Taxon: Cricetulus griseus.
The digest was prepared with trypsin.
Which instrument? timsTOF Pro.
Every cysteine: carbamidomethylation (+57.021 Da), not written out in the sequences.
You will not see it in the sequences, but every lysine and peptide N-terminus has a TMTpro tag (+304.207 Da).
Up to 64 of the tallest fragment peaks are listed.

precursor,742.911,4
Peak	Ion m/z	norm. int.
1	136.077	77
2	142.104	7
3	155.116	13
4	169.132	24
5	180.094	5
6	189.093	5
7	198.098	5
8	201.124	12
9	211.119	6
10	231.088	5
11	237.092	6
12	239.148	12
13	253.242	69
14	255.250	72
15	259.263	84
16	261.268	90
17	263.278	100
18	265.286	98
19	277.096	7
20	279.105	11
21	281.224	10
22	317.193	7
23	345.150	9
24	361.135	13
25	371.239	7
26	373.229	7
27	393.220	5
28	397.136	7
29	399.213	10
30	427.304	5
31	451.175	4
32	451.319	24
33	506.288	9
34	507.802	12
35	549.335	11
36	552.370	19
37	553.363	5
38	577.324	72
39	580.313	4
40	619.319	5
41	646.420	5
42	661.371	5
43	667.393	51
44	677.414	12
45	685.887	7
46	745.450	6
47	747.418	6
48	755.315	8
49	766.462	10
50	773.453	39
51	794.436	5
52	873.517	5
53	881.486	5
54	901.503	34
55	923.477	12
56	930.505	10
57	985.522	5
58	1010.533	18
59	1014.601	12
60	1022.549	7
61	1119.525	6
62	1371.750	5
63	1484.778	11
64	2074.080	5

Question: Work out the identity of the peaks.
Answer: 451.319 y1 | 552.370 y2 | 667.393 y3 | 766.462 y4 | 881.486 y5 | 1010.533 y6 | 506.288 b2 | 577.324 b3 | 773.453 b5 | 901.503 b6 | 1014.601 b7 | 549.335 a3 | 745.450 a5 | 136.077 immonium Y

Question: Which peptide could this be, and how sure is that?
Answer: NSAPVQILQDYVNLVEDVDTK - confident, 99%

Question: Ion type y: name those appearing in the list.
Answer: y1, y2, y3, y4, y5 and y6.

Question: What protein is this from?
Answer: Spermatogenesis-defective protein 39 homolog (Vipas39, G3H639), residues 415 to 435.

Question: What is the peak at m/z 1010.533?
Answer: At m/z 1010.533: y6, corresponding to the last 6 residues (EDVDTK), charge 1+.